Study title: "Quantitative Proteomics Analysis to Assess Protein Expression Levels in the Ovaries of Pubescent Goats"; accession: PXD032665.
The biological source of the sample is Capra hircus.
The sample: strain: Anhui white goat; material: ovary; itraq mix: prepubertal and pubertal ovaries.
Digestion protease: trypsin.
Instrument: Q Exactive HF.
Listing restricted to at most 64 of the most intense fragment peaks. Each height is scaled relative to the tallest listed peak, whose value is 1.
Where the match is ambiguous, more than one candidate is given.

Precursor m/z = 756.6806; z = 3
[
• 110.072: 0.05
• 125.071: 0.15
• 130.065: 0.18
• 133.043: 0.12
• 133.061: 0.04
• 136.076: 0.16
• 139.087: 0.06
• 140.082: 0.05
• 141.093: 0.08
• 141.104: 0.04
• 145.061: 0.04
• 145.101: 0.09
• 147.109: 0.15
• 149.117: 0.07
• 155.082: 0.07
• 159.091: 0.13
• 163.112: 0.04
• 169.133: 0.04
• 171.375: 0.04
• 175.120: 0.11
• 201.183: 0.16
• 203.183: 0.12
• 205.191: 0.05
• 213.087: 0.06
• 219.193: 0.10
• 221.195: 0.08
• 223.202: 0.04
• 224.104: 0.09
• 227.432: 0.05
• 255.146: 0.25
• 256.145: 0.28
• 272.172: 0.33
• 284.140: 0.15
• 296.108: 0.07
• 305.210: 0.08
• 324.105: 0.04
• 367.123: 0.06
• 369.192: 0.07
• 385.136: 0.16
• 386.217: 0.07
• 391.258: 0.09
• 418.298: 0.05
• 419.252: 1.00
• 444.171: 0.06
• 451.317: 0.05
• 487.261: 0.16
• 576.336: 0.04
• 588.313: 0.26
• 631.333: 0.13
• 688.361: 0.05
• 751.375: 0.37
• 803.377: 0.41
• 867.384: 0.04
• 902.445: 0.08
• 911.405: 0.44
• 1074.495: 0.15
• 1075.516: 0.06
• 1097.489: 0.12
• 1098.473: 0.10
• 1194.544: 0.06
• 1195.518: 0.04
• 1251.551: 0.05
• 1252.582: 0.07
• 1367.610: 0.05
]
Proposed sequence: [iTRAQ8plex]-NPDGDVN[Deamidated]GPWC[Carbamidomethyl]YTTNPR
Confidence in the match: 98%
Modifications: an iTRAQ 8-plex tag on the N-terminus, deamidation on N7 and carbamidomethylation on C11
Molecular formula: C90[13C]7H142N27[15N]O33S
Theoretical neutral mass: 2267.0220 Da
Mass error: -0.9 ppm
Protein: Plasminogen (PLG, A0A452E7A0)
Protein positions: 540-556
Protein's organism: Capra hircus
Neutral mass: 2267.020 Da
Annotated peaks:
133.043,Imm-C(cam)
136.076,Imm-Y
155.082,GP internal
159.091,Imm-W
175.120,y1
213.087,PD internal
255.146,y2-NH3
256.145,PW-CO internal
272.172,y2
284.140,PW internal
369.192,y3-NH3
385.136,PDGD internal
386.217,y3
391.258,a1
419.252,b1
444.171,PWC[Carbamidomethyl] internal
487.261,y4
588.313,y5
631.333,b3
688.361,b4
751.375,y6
803.377,b5
902.445,b6
911.405,y7
1074.495,b8
1097.489,y8
1194.544,y9
1251.551,y10